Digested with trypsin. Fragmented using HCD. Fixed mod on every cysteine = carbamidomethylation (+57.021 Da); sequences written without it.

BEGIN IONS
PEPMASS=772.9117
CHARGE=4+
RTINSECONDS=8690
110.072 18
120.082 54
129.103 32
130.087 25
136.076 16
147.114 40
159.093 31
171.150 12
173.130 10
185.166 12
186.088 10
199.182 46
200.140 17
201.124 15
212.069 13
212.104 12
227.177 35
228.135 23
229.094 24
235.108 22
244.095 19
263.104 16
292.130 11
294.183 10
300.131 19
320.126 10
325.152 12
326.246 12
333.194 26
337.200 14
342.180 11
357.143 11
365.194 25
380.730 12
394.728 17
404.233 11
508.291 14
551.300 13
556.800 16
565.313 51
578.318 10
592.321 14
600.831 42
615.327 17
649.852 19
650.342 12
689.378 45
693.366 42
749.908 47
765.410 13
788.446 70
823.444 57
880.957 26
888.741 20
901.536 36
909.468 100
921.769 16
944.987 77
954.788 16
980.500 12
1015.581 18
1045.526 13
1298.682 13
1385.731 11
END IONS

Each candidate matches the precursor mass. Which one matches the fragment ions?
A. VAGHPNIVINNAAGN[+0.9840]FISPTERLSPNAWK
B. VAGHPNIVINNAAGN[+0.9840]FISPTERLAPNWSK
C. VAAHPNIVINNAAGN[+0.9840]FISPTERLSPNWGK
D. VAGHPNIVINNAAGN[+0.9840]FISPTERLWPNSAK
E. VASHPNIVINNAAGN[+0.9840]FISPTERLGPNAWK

Best fit: A
Tally of matched b and y ions: 24 for A, 21 for B, 1 for C, 21 for D and 4 for E.

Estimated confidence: firm
Matched peaks: 147.114 (y1); 333.194 (y2); 404.233 (y3); 615.327 (y5); 1298.682 (y11); 649.852 (y11^2+); 1385.731 (y12); 693.366 (y12^2+); 749.908 (y13^2+); 823.444 (y14^2+); 880.957 (y15^2+); 909.468 (y16^2+); 944.987 (y17^2+); 980.500 (y18^2+); 228.135 (b3); 365.194 (b4); 689.378 (b7); 788.446 (b8); 394.728 (b8^2+); 901.536 (b9); 1015.581 (b10); 508.291 (b10^2+); 565.313 (b11^2+); 600.831 (b12^2+); 129.103 (y1-H2O); 130.087 (y1-NH3); 556.800 (b11-NH3^2+); 592.321 (b12-NH3^2+); 200.140 (a3); 337.200 (a4); 173.130 (internal-IS-CO); 186.088 (internal-NA); 201.124 (internal-IS); 212.104 (internal-PN); 229.094 (internal-NN); 235.108 (internal-N[+0.9840]F-CO); 244.095 (internal-AGN[+0.9840]); 263.104 (internal-N[+0.9840]F); 300.131 (internal-NNA); 320.126 (internal-GN[+0.9840]F); 326.246 (internal-IVI); 342.180 (internal-INN); 110.072 (imm H); 120.082 (imm F); 159.093 (imm W)